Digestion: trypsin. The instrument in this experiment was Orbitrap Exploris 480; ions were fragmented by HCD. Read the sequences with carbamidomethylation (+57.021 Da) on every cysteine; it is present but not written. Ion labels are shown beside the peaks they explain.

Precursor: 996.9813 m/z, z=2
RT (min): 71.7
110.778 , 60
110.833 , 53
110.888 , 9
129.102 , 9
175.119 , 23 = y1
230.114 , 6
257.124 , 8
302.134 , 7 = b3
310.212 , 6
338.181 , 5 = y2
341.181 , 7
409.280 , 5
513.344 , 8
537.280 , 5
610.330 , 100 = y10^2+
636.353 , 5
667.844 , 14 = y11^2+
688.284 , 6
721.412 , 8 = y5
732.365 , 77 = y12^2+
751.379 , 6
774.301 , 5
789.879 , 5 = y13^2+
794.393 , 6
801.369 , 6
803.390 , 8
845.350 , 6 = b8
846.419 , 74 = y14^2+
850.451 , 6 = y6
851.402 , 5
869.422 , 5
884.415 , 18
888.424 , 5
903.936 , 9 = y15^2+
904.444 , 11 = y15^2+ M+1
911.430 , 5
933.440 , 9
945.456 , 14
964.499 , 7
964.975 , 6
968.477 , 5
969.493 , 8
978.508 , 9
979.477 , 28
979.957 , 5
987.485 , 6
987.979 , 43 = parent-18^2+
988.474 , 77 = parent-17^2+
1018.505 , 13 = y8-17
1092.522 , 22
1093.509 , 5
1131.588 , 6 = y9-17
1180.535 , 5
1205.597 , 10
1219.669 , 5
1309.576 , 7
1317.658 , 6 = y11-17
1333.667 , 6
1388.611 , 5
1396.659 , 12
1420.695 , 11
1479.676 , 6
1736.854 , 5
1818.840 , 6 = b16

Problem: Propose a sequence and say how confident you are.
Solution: VSDIDEDAINAEINRYR (very high, 99%)

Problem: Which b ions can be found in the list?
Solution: b3, b8 and b16.